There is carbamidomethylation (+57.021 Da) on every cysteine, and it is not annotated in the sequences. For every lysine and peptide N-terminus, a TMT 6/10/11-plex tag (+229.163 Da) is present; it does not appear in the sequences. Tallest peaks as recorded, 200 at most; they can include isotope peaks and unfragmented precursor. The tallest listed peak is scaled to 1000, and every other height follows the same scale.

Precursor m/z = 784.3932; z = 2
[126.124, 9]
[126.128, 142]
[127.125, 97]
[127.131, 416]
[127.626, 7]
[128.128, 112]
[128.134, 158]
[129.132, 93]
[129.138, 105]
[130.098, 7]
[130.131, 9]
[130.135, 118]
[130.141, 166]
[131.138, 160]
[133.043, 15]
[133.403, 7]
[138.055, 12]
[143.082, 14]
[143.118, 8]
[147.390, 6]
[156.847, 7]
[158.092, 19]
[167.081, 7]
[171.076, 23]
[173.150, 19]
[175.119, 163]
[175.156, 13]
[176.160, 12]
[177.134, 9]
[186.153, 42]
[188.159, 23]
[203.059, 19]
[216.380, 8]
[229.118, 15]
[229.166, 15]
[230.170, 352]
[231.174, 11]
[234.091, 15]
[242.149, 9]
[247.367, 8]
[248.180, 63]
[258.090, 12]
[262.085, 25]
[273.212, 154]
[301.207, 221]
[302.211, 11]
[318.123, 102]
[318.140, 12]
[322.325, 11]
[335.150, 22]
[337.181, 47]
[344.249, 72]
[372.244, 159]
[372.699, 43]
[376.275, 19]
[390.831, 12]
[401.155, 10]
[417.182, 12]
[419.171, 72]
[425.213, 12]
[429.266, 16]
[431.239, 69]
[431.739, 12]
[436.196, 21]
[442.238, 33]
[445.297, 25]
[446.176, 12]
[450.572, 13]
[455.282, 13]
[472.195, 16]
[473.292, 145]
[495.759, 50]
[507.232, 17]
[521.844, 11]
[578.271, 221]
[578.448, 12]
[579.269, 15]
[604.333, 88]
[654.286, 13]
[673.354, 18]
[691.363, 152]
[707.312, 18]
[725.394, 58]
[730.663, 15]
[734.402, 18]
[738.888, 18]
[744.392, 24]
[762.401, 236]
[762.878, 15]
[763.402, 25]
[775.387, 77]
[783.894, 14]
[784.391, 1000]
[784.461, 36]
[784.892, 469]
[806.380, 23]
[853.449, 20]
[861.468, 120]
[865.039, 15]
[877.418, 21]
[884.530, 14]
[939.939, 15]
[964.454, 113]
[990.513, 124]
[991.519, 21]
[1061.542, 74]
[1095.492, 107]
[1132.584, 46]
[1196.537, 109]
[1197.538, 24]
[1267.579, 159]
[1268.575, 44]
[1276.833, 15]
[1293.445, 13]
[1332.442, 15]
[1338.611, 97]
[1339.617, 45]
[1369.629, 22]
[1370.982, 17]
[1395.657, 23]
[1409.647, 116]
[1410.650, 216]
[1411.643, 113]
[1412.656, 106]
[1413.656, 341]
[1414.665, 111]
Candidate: AATMSAVEAATCR - almost certain
Monoisotopic mass: 1566.7697 Da
Explained intensity: 74%
Cleavages seen: 12 of 12
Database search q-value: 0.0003
Protein: Pyrroline-5-carboxylate reductase 3 (PYCR3, Q53H96)
Location: 255-267
Neutral mass: 1566.772 Da
Annotation: 175.119 [y1]; 335.150 [y2]; 436.196 [y3]; 507.232 [y4]; 578.271 [y5]; 707.312 [y6]; 806.380 [y7]; 877.418 [y8]; 964.454 [y9]; 1095.492 [y10]; 1196.537 [y11]; 1267.579 [y12]; 301.207 [b1]; 372.244 [b2]; 473.292 [b3]; 604.333 [b4]; 691.363 [b5]; 762.401 [b6]; 861.468 [b7]; 990.513 [b8]; 1061.542 [b9]; 1132.584 [b10]; 158.092 [y1-NH3]; 318.123 [y2-NH3]; 419.171 [y3-NH3]; 455.282 [b3-H2O]; 673.354 [b5-H2O]; 744.392 [b6-H2O]; 273.212 [a1]; 344.249 [a2]; 445.297 [a3]; 734.402 [a6]; 775.387 [parent-H2O²⁺]; 784.391 [parent²⁺]; 143.082 [int AA]; 229.118 [int VE]; 234.091 [int TC-CO]; 262.085 [int TC]; 133.043 [immonium C(cam)]; 230.170 [whole tag]; 126.124 [tag reporter]; 126.128 [tag reporter]; 127.125 [tag reporter]; 127.131 [tag reporter]; 128.128 [tag reporter]; 128.134 [tag reporter]; 129.132 [tag reporter]; 129.138 [tag reporter]; 130.131 [tag reporter]; 130.135 [tag reporter]; 130.141 [tag reporter]; 131.138 [tag reporter]; 231.174 [whole tag 13C]; 302.211 [b1 13C]; 763.402 [b6 13C]; 784.892 [parent²⁺ 13C]; 991.519 [b8 13C]; 1197.538 [y11 13C]; 1268.575 [y12 13C]

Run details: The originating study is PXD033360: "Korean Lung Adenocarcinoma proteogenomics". This one is from Homo sapiens. The enzyme used for digestion was trypsin. For these measurements the instrument was Q Exactive and fragmentation was done by HCD.